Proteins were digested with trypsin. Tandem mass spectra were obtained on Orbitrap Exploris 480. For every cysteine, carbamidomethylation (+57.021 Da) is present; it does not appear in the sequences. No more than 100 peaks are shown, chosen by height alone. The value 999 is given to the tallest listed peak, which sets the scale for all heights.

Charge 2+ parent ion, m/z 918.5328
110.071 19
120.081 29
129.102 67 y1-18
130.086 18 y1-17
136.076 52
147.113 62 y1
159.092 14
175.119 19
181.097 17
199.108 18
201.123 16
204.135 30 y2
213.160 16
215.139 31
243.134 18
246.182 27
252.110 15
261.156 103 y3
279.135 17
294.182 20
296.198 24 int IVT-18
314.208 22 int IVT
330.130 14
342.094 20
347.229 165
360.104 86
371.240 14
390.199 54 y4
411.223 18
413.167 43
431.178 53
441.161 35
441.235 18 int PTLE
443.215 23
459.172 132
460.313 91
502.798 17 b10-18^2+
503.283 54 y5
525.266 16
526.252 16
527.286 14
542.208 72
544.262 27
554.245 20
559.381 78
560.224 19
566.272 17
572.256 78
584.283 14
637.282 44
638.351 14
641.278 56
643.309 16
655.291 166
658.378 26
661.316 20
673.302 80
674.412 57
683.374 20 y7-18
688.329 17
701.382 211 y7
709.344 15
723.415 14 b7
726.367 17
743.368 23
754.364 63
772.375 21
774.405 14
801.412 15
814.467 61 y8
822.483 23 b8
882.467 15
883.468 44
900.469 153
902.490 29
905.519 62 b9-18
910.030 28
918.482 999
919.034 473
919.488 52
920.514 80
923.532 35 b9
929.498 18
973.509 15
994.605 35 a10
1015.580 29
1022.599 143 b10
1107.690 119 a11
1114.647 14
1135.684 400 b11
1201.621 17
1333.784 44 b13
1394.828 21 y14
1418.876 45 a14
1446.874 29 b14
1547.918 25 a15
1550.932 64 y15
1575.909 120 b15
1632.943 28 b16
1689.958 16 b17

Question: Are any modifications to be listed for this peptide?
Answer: No.

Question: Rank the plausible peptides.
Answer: GIDRPAIVTVLPTLEGGK
Probability correct: 99%
Alternatives: none

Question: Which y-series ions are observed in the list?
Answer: y1, y2, y3, y4, y5, y7, y8, y14 and y15.

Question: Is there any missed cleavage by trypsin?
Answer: There are none.

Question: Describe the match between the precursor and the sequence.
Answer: Calculated m/z 918.5331 implies an error of -0.3 ppm.

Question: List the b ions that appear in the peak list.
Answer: b7, b8, b9, b10, b11, b13, b14, b15, b16 and b17.